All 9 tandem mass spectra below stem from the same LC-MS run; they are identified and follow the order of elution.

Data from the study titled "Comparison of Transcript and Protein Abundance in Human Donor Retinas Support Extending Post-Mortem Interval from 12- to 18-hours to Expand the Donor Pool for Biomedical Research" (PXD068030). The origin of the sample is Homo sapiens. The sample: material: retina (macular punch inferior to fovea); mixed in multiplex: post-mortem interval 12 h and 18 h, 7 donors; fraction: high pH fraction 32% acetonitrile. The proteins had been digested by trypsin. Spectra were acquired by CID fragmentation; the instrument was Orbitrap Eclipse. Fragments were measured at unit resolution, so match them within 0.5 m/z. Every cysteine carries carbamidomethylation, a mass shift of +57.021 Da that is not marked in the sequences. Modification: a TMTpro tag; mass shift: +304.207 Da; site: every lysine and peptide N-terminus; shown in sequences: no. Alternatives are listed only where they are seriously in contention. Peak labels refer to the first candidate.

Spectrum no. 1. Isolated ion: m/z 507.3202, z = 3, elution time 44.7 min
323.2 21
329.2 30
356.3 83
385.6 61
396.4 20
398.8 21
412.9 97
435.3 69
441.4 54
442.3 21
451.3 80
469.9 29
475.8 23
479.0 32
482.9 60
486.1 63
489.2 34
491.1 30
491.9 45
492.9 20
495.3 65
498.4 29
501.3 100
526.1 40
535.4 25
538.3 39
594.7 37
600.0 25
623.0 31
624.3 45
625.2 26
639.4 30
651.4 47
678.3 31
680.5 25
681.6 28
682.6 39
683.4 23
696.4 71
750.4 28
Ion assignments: 451.3 [y1 +K]; 538.3 [y2 +S]; 639.4 [y3 +T]; 696.4 [y4 +G]; 356.3 [b4(2+)]; 412.9 [b5(2+) +L]; 441.4 [b6(2+) +G]; 491.9 [b7(2+) +T]; 535.4 [b8(2+) +S]; 396.4 [y5-H2O(2+)]
Candidate peptides:
1) HIGVLGTSK	99%
Formula: C56[13C]14H120N14[15N]4O18 | Precursor error: +0.6 ppm | Neutral mass: 1518.939 Da

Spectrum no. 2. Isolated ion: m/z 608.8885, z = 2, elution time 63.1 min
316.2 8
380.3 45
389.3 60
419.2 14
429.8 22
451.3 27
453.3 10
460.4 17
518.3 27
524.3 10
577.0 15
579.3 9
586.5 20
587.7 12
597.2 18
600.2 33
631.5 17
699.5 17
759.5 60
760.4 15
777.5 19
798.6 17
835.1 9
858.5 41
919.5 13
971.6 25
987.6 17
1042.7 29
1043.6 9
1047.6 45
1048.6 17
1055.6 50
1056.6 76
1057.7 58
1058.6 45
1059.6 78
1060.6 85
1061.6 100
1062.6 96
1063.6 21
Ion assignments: 586.5 [y5]; 699.5 [y6 +L]; 798.6 [y7 +V]; 419.2 [b1 +N]; 518.3 [b2 +V]; 631.5 [b3 +L]; 759.5 [b4 +Q]; 858.5 [b5 +V]; 971.6 [b6 +L]; 1042.7 [b7 +A]; 600.2 [prec-H2O(2+)]; 760.4 [b4 isotope]; 1043.6 [b7 isotope]
Candidate peptides:
1) NVLQVLAR	99%
Formula: C48[13C]7H98N14[15N]2O14 | Precursor error: +0.0 ppm | Neutral mass: 1215.762 Da

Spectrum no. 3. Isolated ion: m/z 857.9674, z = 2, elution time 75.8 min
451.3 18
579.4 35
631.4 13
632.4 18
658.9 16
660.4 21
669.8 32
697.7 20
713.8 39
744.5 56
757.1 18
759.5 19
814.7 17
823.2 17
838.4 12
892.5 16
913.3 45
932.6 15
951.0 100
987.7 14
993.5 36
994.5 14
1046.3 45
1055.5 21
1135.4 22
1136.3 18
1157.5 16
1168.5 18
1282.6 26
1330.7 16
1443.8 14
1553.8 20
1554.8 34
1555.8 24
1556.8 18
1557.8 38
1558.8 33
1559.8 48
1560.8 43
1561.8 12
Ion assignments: 892.5 [y7]; 1055.5 [y8 +Y]; 1168.5 [y9 +I]; 1282.6 [y10 +N]; 660.4 [b3 +QNI]; 823.2 [b4 +Y]; 1330.7 [b8]; 1443.8 [b9 +L]; 632.4 [a3]
Candidate peptides:
1) QNIYCSLFLPR	90%
Formula: C72[13C]7H124N18[15N]2O20S | Precursor error: +0.3 ppm | Neutral mass: 1713.920 Da

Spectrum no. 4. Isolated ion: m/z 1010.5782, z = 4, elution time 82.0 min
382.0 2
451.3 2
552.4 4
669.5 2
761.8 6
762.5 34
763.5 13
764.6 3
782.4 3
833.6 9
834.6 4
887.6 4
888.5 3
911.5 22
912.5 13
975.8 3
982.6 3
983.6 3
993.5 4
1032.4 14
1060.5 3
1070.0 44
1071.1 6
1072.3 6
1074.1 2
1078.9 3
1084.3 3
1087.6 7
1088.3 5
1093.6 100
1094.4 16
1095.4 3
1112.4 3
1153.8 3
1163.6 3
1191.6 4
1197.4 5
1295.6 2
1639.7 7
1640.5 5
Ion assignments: 451.3 [y1 +K]; 552.4 [y2 +T]; 762.5 [y4 +PL]; 382.0 [y4(2+)]; 833.6 [y5 +A]; 1060.5 [y7 +NL]; 1032.4 [b19(3+)]; 1070.0 [b20(3+) +L]; 1639.7 [b21(2+) +A]; 1093.6 [b21(3+)]; 911.5 [a3]; 763.5 [y4 isotope]; 834.6 [y5 isotope]
Candidate peptides:
1) SKDIEVLEGKPIYVDCYGNLAPLTK	90%
Formula: C159[13C]28H304N34[15N]8O52S | Precursor error: -0.5 ppm | Neutral mass: 4038.284 Da

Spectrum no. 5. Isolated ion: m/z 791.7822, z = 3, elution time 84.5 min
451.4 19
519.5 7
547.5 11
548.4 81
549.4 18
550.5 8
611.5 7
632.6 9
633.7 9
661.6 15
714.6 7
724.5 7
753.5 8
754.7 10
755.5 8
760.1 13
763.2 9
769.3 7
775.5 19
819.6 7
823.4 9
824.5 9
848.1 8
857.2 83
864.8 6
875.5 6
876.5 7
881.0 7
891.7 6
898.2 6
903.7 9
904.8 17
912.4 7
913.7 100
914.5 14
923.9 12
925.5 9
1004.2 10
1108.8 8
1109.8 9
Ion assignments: 451.4 [y1 +K]; 548.4 [y2 +P]; 824.5 [y4 +YI]; 819.6 [b5]; 775.5 [b12(2+)]; 857.2 [b13(2+) +Y]; 913.7 [b14(2+) +I]; 848.1 [b13-H2O(2+)]; 904.8 [b14-H2O(2+)]; 661.6 [y3 or b10(2+)]; 549.4 [y2 isotope]
Candidate peptides:
1) WSAGLTSSQVDLYIPK	90%
Formula: C97[13C]14H175N21[15N]4O31 | Precursor error: +0.5 ppm | Neutral mass: 2372.325 Da

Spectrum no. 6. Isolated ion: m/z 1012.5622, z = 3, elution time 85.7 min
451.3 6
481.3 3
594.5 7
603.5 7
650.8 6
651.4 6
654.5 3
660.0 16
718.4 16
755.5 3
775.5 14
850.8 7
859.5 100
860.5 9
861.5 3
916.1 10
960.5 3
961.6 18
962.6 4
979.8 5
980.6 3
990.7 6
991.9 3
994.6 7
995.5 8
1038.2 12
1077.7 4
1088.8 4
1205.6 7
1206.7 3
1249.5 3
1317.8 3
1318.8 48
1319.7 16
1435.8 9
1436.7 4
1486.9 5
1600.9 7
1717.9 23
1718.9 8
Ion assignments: 451.3 [y1 +K]; 651.4 [y3 +SI]; 990.7 [y6 +PLE]; 1077.7 [y7 +S]; 1435.8 [y10 +PNM[Oxidation]]; 775.5 [y11(2+) +N]; 1717.9 [y13 +PA]; 859.5 [y13(2+)]; 916.1 [y14(2+) +I]; 1038.2 [y16(2+) +PF]; 1088.8 [y17(2+) +T]; 961.6 [b7]; 481.3 [b7(2+)]; 1205.6 [b9 +PF]; 1318.8 [b10 +I]; 660.0 [b10(2+)]; 1486.9 [b12 +PA]; 1600.9 [b13 +N]; 718.4 [y10(2+) or a5]; 962.6 [b7 isotope]; 1319.7 [b10 isotope]; 1436.7 [y10 isotope]; 1718.9 [y13 isotope]
Candidate peptides:
1) AVASLNTPFIPANPNM[Oxidation]SPLESIK	90%
Formula: C124[13C]14H225N29[15N]4O40S | Precursor error: -0.4 ppm | Neutral mass: 3034.665 Da

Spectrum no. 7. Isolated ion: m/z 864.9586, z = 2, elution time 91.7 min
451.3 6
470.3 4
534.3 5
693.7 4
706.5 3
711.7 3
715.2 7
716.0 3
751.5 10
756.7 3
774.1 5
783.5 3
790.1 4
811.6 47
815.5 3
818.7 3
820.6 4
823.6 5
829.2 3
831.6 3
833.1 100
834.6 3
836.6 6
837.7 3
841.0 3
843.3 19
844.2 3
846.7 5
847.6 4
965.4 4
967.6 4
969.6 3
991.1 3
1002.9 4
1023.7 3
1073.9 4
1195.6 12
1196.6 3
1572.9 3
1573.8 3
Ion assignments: 534.3 [y4]; 1023.7 [y8]; 706.5 [b4]; 820.6 [b5 +N]; 967.6 [b6 +F]; 1195.6 [b8 +ID]; 1196.6 [b8 isotope]
Candidate peptides:
1) ACGLNFIDLM[Oxidation]VR	90%
Formula: C69[13C]7H126N18[15N]2O21S2 | Precursor error: +0.2 ppm | Neutral mass: 1727.903 Da

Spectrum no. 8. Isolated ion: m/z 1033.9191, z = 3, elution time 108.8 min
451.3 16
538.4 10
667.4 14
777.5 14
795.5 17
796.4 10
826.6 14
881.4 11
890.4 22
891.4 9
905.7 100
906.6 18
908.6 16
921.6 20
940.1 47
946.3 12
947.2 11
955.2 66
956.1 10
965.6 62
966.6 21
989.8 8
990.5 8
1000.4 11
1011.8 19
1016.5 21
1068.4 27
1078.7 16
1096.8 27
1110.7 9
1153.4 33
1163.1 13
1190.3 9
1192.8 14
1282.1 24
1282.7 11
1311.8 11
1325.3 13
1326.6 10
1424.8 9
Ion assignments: 451.3 [y1 +K]; 538.4 [y2 +S]; 667.4 [y3 +E]; 795.5 [y4 +Q]; 908.6 [y5 +I]; 965.6 [y6 +G]; 1078.7 [y7 +L]; 1311.8 [b10]; 1424.8 [b11 +L]; 905.7 [b15(2+)]; 955.2 [b16(2+) +V]; 1011.8 [b17(2+) +L]; 1068.4 [b18(2+) +L]; 1096.8 [b19(2+) +G]; 1153.4 [b20(2+) +I]; 1282.1 [b22(2+) +QE]; 946.3 [b16-H2O(2+)]; 777.5 [b12(2+) or y4-H2O]; 796.4 [y4 isotope]; 966.6 [y6 isotope]
Candidate peptides:
1) FLGATTDTTVLEANAVLLGIQESK	90%
Formula: C126[13C]14H233N29[15N]4O44 | Precursor error: -0.2 ppm | Neutral mass: 3098.735 Da

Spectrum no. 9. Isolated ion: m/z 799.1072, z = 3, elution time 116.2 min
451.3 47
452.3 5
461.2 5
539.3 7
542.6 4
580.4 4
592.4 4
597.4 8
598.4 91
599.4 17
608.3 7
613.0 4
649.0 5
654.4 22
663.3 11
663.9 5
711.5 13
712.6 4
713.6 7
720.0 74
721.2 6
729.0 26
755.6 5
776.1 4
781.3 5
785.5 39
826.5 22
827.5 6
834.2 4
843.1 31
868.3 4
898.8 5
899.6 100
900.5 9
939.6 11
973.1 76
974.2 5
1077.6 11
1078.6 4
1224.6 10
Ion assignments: 451.3 [y1 +K]; 598.4 [y2 +F]; 711.5 [y3 +I]; 826.5 [y4 +D]; 939.6 [y5 +I]; 1077.6 [b8]; 539.3 [b8(2+)]; 1224.6 [b9 +F]; 613.0 [b9(2+)]; 663.3 [b10(2+) +T]; 729.0 [b11(2+) +M]; 785.5 [b12(2+) +I]; 843.1 [b13(2+) +D]; 899.6 [b14(2+) +I]; 973.1 [b15(2+) +F]; 580.4 [y2-H2O]; 654.4 [b10-H2O(2+)]; 720.0 [b11-H2O(2+)]; 452.3 [y1 isotope]; 599.4 [y2 isotope]; 712.6 [y3 isotope]; 827.5 [y4 isotope]; 1078.6 [b8 isotope]
Candidate peptides:
1) TAGDTLDVFTMIDIFK	99%
Formula: C97[13C]14H177N19[15N]4O32S | Precursor error: -0.2 ppm | Neutral mass: 2394.300 Da